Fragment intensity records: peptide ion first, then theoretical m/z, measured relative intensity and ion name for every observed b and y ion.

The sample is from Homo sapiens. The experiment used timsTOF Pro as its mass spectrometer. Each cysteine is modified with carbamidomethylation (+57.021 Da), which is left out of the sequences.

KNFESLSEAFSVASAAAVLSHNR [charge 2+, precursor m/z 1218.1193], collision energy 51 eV
mz[289.1619]=61 = y2
mz[426.2208]=39 = y3
mz[513.2528]=100 = y4
mz[626.3369]=55 = y5
mz[796.4424]=27 = y7
mz[867.4796]=65 = y8
mz[935.4469]=57 = b8
mz[1006.4840]=11 = b9
mz[1025.5487]=46 = y10
mz[1096.5858]=74 = y11
mz[1153.5524]=70 = b10
mz[1429.7546]=11 = y14

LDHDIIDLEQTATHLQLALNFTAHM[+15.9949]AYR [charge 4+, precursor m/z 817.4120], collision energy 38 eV
mz[338.1823]=33 = y2
mz[347.1605]=100 = y5(2+)
mz[366.1772]=53 = b3
mz[382.6790]=33 = y6(2+)
mz[409.2194]=31 = y3
mz[411.7032]=68 = b7(2+)
mz[481.2041]=70 = b4
mz[556.2548]=28 = y4
mz[563.7585]=37 = y9(2+)
mz[594.2882]=44 = b5
mz[596.7958]=60 = b10(2+)
mz[647.3197]=33 = b11(2+)
mz[693.3137]=8 = y5
mz[707.3723]=79 = b6
mz[712.3612]=45 = y12(2+)
mz[733.3621]=33 = b13(2+)
mz[764.3508]=33 = y6
mz[776.3904]=27 = y13(2+)
mz[801.8915]=51 = b14(2+)
mz[822.3992]=24 = b7
mz[858.4336]=31 = b15(2+)
mz[865.3985]=28 = y7
mz[901.4620]=7 = y15(2+)
mz[922.4629]=49 = b16(2+)
mz[935.4833]=17 = b8
mz[951.9858]=37 = y16(2+)
mz[987.5043]=28 = y17(2+)
mz[1014.5234]=14 = b18(2+)
mz[1064.5259]=8 = b9
mz[1071.0656]=46 = b19(2+)
mz[1128.0869]=46 = b20(2+)
mz[1192.5845]=21 = b10
mz[1239.5939]=22 = y10

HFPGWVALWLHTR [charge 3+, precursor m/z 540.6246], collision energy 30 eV
mz[276.1666]=39 = y2
mz[285.1346]=71 = b2
mz[313.1477]=45 = b5(2+)
mz[356.6981]=37 = y5(2+)
mz[398.2005]=42 = b7(2+)
mz[413.2256]=70 = y3
mz[413.2401]=21 = y6(2+)
mz[439.2088]=26 = b4
mz[448.7587]=36 = y7(2+)
mz[454.7425]=33 = b8(2+)
mz[526.3096]=53 = y4
mz[591.3326]=21 = y9(2+)
mz[625.2881]=63 = b5
mz[668.3697]=40 = y11(2+)
mz[712.3889]=100 = y5
mz[723.3775]=22 = b12(2+)
mz[724.3566]=58 = b6
mz[741.9039]=42 = y12(2+)
mz[795.3937]=48 = b7
mz[825.4730]=40 = y6
mz[896.5101]=34 = y7
mz[908.4777]=30 = b8
mz[995.5785]=28 = y8
mz[1181.6578]=5 = y9
mz[1238.6793]=23 = y10

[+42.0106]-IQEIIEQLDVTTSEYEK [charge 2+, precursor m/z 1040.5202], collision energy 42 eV
mz[276.1554]=34 = y2
mz[284.1605]=28 = b2
mz[413.2031]=100 = b3
mz[439.2187]=29 = y3
mz[526.2872]=48 = b4
mz[568.2613]=41 = y4
mz[639.3712]=86 = b5
mz[655.2933]=21 = y5
mz[756.3410]=44 = y6
mz[768.4138]=70 = b6
mz[857.3887]=45 = y7
mz[896.4724]=47 = b7
mz[956.4571]=18 = y8
mz[1009.5565]=15 = b8
mz[1071.4840]=40 = y9
mz[1124.5834]=31 = b9
mz[1184.5681]=7 = y10
mz[1223.6519]=38 = b10
mz[1312.6267]=9 = y11
mz[1441.6693]=38 = y12
mz[1554.7534]=14 = y13
mz[1667.8374]=20 = y14

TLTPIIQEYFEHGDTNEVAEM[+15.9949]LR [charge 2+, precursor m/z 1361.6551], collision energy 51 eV
mz[526.3235]=84 = b5
mz[564.2810]=68 = y4
mz[635.3181]=61 = y5
mz[639.4076]=44 = b6
mz[734.3865]=47 = y6
mz[1059.5721]=100 = b9
mz[1078.5198]=65 = y9
mz[1387.6271]=88 = y12

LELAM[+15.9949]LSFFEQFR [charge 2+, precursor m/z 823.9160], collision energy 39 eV
mz[243.1339]=45 = b2
mz[322.1874]=44 = y2
mz[356.2180]=84 = b3
mz[427.2551]=100 = b4
mz[450.2459]=59 = y3
mz[574.2905]=43 = b5
mz[579.2885]=68 = y4
mz[687.3746]=32 = b6
mz[726.3569]=45 = y5
mz[774.4066]=19 = b7
mz[873.4254]=55 = y6
mz[960.4574]=70 = y7
mz[1073.5415]=37 = y8
mz[1197.5861]=21 = b10
mz[1220.5769]=19 = y9
mz[1291.6140]=25 = y10

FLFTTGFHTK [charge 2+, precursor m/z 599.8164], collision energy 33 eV
mz[248.1605]=23 = y2
mz[261.1598]=22 = b2
mz[385.2194]=30 = y3
mz[408.2282]=16 = b3
mz[509.2758]=9 = b4
mz[532.2878]=20 = y4
mz[589.3093]=42 = y5
mz[690.3569]=69 = y6
mz[791.4046]=85 = y7
mz[938.4730]=100 = y8
mz[1051.5571]=20 = y9

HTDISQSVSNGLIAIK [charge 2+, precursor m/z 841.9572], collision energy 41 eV
mz[239.1139]=9 = b2
mz[260.1969]=28 = y2
mz[331.2340]=100 = y3
mz[354.1408]=43 = b3
mz[444.3181]=34 = y4
mz[467.2249]=56 = b4
mz[554.2569]=41 = b5
mz[557.4021]=27 = y5
mz[614.4236]=43 = y6
mz[682.3155]=56 = b6
mz[728.4665]=55 = y7
mz[769.3475]=38 = b7
mz[815.4985]=58 = y8
mz[868.4159]=66 = b8
mz[914.5670]=23 = y9
mz[955.4479]=38 = b9
mz[1001.5990]=22 = y10
mz[1069.4908]=8 = b10
mz[1126.5123]=17 = b11
mz[1129.6576]=27 = y11
mz[1216.6896]=13 = y12
mz[1239.5964]=28 = b12
mz[1352.6804]=38 = b13
mz[1423.7175]=16 = b14
mz[1444.8005]=23 = y14
mz[1536.8016]=19 = b15

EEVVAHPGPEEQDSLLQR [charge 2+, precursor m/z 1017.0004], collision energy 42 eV
mz[259.0925]=78 = b2
mz[416.2616]=100 = y3
mz[457.2293]=83 = b4
mz[528.2664]=43 = b5
mz[616.3777]=79 = y5
mz[665.3253]=64 = b6
mz[1174.5375]=28 = b11
mz[1368.6754]=55 = y12
mz[1417.6230]=11 = b13

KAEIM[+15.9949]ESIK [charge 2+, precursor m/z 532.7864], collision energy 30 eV
mz[329.1819]=100 = b3
mz[347.2289]=12 = y3
mz[442.2660]=42 = b4
mz[476.2715]=80 = y4
mz[589.3014]=48 = b5
mz[623.3069]=53 = y5
mz[718.3440]=64 = b6
mz[736.3909]=60 = y6
mz[805.3760]=82 = b7
mz[865.4335]=54 = y7
mz[918.4601]=14 = b8
mz[936.4706]=61 = y8

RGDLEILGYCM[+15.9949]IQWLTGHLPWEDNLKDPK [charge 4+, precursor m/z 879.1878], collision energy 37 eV
mz[244.1656]=100 = y2
mz[329.1568]=42 = b3
mz[342.6874]=5 = b6(2+)
mz[359.1925]=27 = y3
mz[399.2294]=45 = b7(2+)
mz[415.2243]=18 = y7(2+)
mz[427.7402]=39 = b8(2+)
mz[442.2408]=14 = b4
mz[487.2875]=20 = y4
mz[509.2718]=39 = b9(2+)
mz[571.2834]=90 = b5
mz[589.2872]=47 = b10(2+)
mz[621.3117]=6 = y10(2+)
mz[662.8049]=53 = b11(2+)
mz[684.3675]=99 = b6
mz[714.4145]=24 = y6
mz[719.3469]=39 = b12(2+)
mz[774.8939]=48 = y13(2+)
mz[783.3762]=28 = b13(2+)
mz[797.4516]=28 = b7
mz[825.4177]=7 = y14(2+)
mz[829.4414]=42 = y7
mz[854.4730]=54 = b8
mz[876.4158]=47 = b14(2+)
mz[881.9598]=47 = y15(2+)
mz[932.9579]=6 = b15(2+)
mz[958.4840]=42 = y8
mz[974.9995]=32 = y16(2+)
mz[1011.9924]=5 = b17(2+)
mz[1017.5364]=23 = b9
mz[1039.0287]=53 = y17(2+)
mz[1080.5219]=57 = b18(2+)
mz[1095.5708]=26 = y18(2+)
mz[1137.0640]=70 = b19(2+)
mz[1144.5634]=45 = y9
mz[1169.0885]=16 = y19(2+)
mz[1177.5670]=8 = b10
mz[1241.6161]=29 = y10
mz[1249.1038]=23 = y20(2+)
mz[1324.6024]=39 = b11
mz[1330.6354]=27 = y21(2+)
mz[1354.7002]=13 = y11
mz[1359.1461]=29 = y22(2+)
mz[1415.6882]=40 = y23(2+)
mz[1514.2283]=12 = b25(2+)

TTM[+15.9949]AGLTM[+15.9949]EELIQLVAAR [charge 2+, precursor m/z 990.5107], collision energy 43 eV
mz[246.1561]=100 = y2
mz[317.1932]=47 = y3
mz[350.1380]=47 = b3
mz[416.2616]=52 = y4
mz[421.1751]=20 = b4
mz[478.1966]=8 = b5
mz[529.3456]=34 = y5
mz[591.2807]=66 = b6
mz[657.4042]=24 = y6
mz[692.3284]=21 = b7
mz[770.4883]=26 = y7
mz[883.5724]=25 = y8
mz[1012.6149]=20 = y9
mz[1141.6576]=8 = y10